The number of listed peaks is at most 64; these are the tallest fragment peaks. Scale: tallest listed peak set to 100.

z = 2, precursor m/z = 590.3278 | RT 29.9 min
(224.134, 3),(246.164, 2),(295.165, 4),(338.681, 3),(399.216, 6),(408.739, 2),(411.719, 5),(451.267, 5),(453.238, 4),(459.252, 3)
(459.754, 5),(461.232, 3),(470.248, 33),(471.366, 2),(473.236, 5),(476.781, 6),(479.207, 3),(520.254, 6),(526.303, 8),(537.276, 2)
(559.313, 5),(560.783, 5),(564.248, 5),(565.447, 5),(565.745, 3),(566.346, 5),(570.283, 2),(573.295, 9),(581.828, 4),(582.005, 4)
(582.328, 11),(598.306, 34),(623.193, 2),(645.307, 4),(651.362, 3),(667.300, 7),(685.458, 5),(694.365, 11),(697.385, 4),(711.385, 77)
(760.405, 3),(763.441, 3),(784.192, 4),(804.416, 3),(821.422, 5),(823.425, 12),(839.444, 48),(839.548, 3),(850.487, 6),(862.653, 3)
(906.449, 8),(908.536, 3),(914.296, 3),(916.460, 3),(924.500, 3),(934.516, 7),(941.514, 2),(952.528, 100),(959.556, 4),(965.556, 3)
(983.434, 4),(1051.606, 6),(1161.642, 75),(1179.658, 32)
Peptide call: QVLQLQASHR
Confidence: 0.99
Modifications: none | Elemental formula: C50H86N18O15 | Calculated monoisotopic mass: 1178.6520 Da | Error: -9.3 ppm | Protein: Ribosome-binding protein 1 (RRBP1, Q9P2E9) | Taxon: Homo sapiens | Precursor neutral mass: 1178.641 Da | Residues whose order the peaks leave open: S8-R10
Annotation:
399.216,y3
411.719,y7-NH3(2+)
451.267,b4-H2O
470.248,y4
526.303,y9(2+)
581.828,precursor-NH3(2+)
598.306,y5
694.365,y6-NH3
711.385,y6
763.441,b7-H2O
821.422,y7-H2O
839.444,y7
850.487,b8-H2O
934.516,y8-H2O
952.528,y8
1051.606,y9
1179.658,precursor

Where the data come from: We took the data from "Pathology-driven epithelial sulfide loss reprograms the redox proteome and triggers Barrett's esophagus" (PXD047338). The sample originates from Homo sapiens. Proteins were cut into peptides with trypsin. Instrument of acquisition: timsTOF Pro 2.